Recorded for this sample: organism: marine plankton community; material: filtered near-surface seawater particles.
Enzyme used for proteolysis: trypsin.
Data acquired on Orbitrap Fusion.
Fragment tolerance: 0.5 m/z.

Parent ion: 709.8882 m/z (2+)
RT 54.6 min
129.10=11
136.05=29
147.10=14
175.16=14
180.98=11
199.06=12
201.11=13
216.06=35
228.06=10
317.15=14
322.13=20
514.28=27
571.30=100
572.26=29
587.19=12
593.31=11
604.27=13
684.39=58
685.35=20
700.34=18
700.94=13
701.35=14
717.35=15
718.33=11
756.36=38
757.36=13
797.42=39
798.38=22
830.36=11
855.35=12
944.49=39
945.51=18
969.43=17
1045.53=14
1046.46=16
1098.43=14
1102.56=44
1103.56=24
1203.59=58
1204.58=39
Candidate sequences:
1. SQTGTFLIGPLER (prob. 0.99)
Formula: C63H103N17O20
Calculated mass: 1417.7565 Da
Mass error: +3.7 ppm
Explained intensity: 73%
Cleavages seen: 9 of 12
Stretches of unproven order: S1-Q2, P10-E12
Fragment assignments:
129.10=11 = unassigned
136.05=29 = unassigned
147.10=14 = unassigned
175.16=14 = y1
180.98=11 = unassigned
199.06=12 = b2-NH3
201.11=13 = unassigned
216.06=35 = b2
228.06=10 = unassigned
317.15=14 = b3
322.13=20 = unassigned
514.28=27 = y4
571.30=100 = y5
572.26=29 = y5+i
587.19=12 = unassigned
593.31=11 = y11-H2O^2
604.27=13 = b6-H2O
684.39=58 = y6
685.35=20 = y6+i
700.34=18 = unassigned
700.94=13 = precursor-H2O^2
701.35=14 = unassigned
717.35=15 = b7-H2O
718.33=11 = unassigned
756.36=38 = unassigned
757.36=13 = unassigned
797.42=39 = y7
798.38=22 = y7+i
830.36=11 = b8-H2O
855.35=12 = unassigned
944.49=39 = y8
945.51=18 = y8+i
969.43=17 = unassigned
1045.53=14 = y9
1046.46=16 = unassigned
1098.43=14 = b11-NH3
1102.56=44 = y10
1103.56=24 = y10+i
1203.59=58 = y11
1204.58=39 = y11+i